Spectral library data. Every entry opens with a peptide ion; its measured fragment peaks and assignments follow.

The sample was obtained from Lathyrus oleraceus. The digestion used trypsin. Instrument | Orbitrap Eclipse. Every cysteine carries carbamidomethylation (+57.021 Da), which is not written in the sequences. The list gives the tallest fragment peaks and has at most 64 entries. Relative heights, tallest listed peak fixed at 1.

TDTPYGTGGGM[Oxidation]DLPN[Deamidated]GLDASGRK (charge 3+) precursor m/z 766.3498
129.066 : 0.033
171.076 : 0.078
189.087 : 0.125 = a2
217.082 : 0.394 = b2
233.129 : 0.105 = PY-CO internal
261.124 : 0.036 = PY internal
272.125 : 0.042
300.120 : 0.034 = b3-H2O
318.133 : 0.100 = b3
371.157 : 0.032
402.223 : 0.082 = y8++
419.194 : 0.039 = TPYG internal
434.135 : 0.055
444.216 : 0.060
447.269 : 0.059 = y4
459.738 : 0.031 = y9++
498.221 : 0.043 = PN[Deamidated]GLD internal
499.257 : 0.048 = y10-H2O++
508.264 : 0.582 = y10++
518.306 : 0.189 = y5
564.806 : 0.039 = y11++
592.205 : 0.055
633.332 : 0.120 = y6
660.644 : 0.053 = y20+++
675.342 : 0.040
687.280 : 0.032
718.307 : 0.038 = b7-H2O
746.417 : 0.046 = y7
781.369 : 0.065 = y16++
788.322 : 0.063
790.370 : 0.038
803.439 : 0.395 = y8
828.403 : 0.062 = y18-CH4SO++
831.892 : 0.045 = y17++
834.312 : 0.033
851.390 : 0.038 = y18-H2O++
852.321 : 0.235
860.403 : 0.164 = y18++
869.405 : 0.037
887.422 : 0.099
889.374 : 0.037 = b10-H2O
900.452 : 0.034 = y9-H2O
901.430 : 0.069 = y9-NH3
909.936 : 0.043 = y19-CH4SO++
918.465 : 0.291 = y9
935.359 : 0.049
937.411 : 0.036
941.935 : 0.090 = y19++
942.435 : 0.114 = y19++ isotope
947.399 : 0.051
949.957 : 0.031
953.368 : 0.095
958.462 : 0.136 = y20-CH4SO++
965.404 : 0.068
981.456 : 0.056 = y20-H2O++
990.460 : 0.318 = y20++
997.507 : 0.139 = y10-H2O
1015.517 : 1.000 = y10
1040.983 : 0.037 = y21++
1066.456 : 0.030
1128.600 : 0.077 = y11
1151.435 : 0.039 = b12-H2O
1177.484 : 0.039
1243.626 : 0.033 = y12
Confidence in the match: 99%

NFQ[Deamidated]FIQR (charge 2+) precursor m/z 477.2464
84.044 : 0.088 = imm(Q-NH3)
84.081 : 0.046
86.096 : 0.179 = imm(L/I)
87.055 : 0.047 = a1
88.039 : 0.172
101.071 : 0.034 = imm(Q)
102.055 : 0.048
115.086 : 0.088
120.081 : 0.788 = imm(F)
129.102 : 0.060
130.065 : 0.128
136.076 : 0.080
143.081 : 0.038
158.092 : 0.038 = y1-NH3
169.097 : 0.039
172.076 : 0.038
175.087 : 0.146
175.119 : 0.271 = y1
182.093 : 0.101
183.149 : 0.036
187.108 : 0.039
191.118 : 0.056
210.025 : 0.056
215.103 : 0.083
217.097 : 0.177
234.124 : 0.714 = a2
235.108 : 0.051
245.093 : 0.145 = b2-NH3
249.124 : 0.097 = FQ[Deamidated]-CO internal
262.119 : 0.137 = b2
269.125 : 0.036
277.119 : 0.084 = FQ[Deamidated] internal
286.152 : 0.133 = y2-NH3
287.103 : 0.048
303.178 : 0.193 = y2
326.711 : 0.092
332.125 : 0.050
357.109 : 0.082
361.222 : 0.036
364.163 : 0.151
374.136 : 0.037 = b3-NH3
391.163 : 0.098 = b3
399.236 : 0.045 = y3-NH3
416.262 : 0.263 = y3
425.220 : 0.070
442.278 : 0.183
449.251 : 0.072
460.220 : 0.076
546.306 : 0.044 = y4-NH3
555.363 : 0.112
563.331 : 0.845 = y4
571.321 : 0.036
572.324 : 0.043
652.415 : 0.129
671.392 : 0.045
674.364 : 0.219
675.355 : 0.064
691.388 : 0.042
692.375 : 1.000 = y5
735.388 : 0.053
739.447 : 0.120
839.443 : 0.081 = y6
849.430 : 0.357
854.473 : 0.065
Confidence in the match: 99%

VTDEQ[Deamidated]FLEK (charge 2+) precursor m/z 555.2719
84.044 : 0.089 = imm(E-H2O)
84.080 : 0.305 = imm(K-NH3)
86.096 : 0.160 = imm(L/I)
111.091 : 0.053
120.081 : 0.892 = imm(F)
128.107 : 0.267
129.102 : 1.000 = y1-H2O
130.086 : 0.178 = y1-NH3
136.075 : 0.174
138.091 : 0.056
147.113 : 0.418 = y1
155.118 : 0.062
173.092 : 0.144
173.128 : 0.436 = a2
183.077 : 0.069
201.087 : 0.125
201.123 : 0.237 = b2
212.103 : 0.064
217.082 : 0.078
229.118 : 0.075
233.165 : 0.317
244.166 : 0.074
245.077 : 0.073
258.145 : 0.116 = y2-H2O
261.160 : 0.373
274.119 : 0.091
276.160 : 0.107 = y2
277.173 : 0.091
292.129 : 0.122
294.182 : 0.727
295.185 : 0.787
302.115 : 0.102
320.125 : 0.162
364.213 : 0.054
374.121 : 0.136 = DEQ[Deamidated] internal
389.240 : 0.147 = y3
407.268 : 0.071
408.270 : 0.112
409.233 : 0.089
419.195 : 0.101
475.171 : 0.058 = TDEQ[Deamidated] internal
490.260 : 0.123
498.766 : 0.121
521.192 : 0.103 = DEQ[Deamidated]F internal
536.310 : 0.169 = y4
561.301 : 0.115
665.358 : 0.138 = y5
667.350 : 0.080
668.349 : 0.102
673.336 : 0.048
675.367 : 0.071
687.389 : 0.137
690.343 : 0.152
691.349 : 0.240
719.390 : 0.084
761.314 : 0.048
762.404 : 0.187
789.408 : 0.056
790.419 : 0.089
794.397 : 0.203 = y6
867.428 : 0.052
868.430 : 0.186
909.432 : 0.732 = y7
1010.475 : 0.573 = y8
Confidence in the match: 99%

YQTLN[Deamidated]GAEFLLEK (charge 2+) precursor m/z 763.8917
136.075 : 0.796 = imm(Y)
147.112 : 0.076 = y1
169.133 : 0.110
173.128 : 0.060
175.118 : 0.114
181.097 : 0.417
181.521 : 0.084
187.122 : 0.151
187.143 : 0.082
201.124 : 0.054
231.112 : 0.391
233.131 : 0.490
240.096 : 0.057
259.108 : 0.298
262.150 : 0.076
275.102 : 0.208 = b2-NH3
276.155 : 0.079 = y2
287.102 : 0.544
292.129 : 0.495 = b2
356.124 : 0.186
374.135 : 0.213
375.165 : 0.133 = b3-H2O
376.162 : 0.055
389.239 : 0.095 = y3
393.177 : 0.130 = b3
409.220 : 0.112
441.213 : 0.202
469.207 : 0.155
502.324 : 0.113 = y4
538.263 : 0.146
616.259 : 0.055
633.288 : 0.073
649.393 : 0.107 = y5
653.289 : 0.311
673.857 : 0.091
717.330 : 0.064
746.375 : 0.078
766.371 : 0.335
779.437 : 0.055
860.926 : 0.073
876.419 : 0.055
877.404 : 0.070
894.431 : 0.440
906.493 : 0.193 = y8
907.495 : 0.272
911.447 : 0.054
974.507 : 0.054
983.014 : 0.126
983.516 : 0.399
1005.466 : 0.067
1006.502 : 0.088
1015.514 : 0.429
1021.517 : 0.200 = y9
1022.522 : 0.406
1023.475 : 0.516
1134.611 : 0.110 = y10
1135.604 : 0.275
1136.558 : 0.086
1205.572 : 0.076
1218.634 : 0.069 = y11-NH3
1223.589 : 1.000
1235.652 : 0.199 = y11
1236.653 : 0.777
1347.685 : 0.076
Confidence in the match: 99%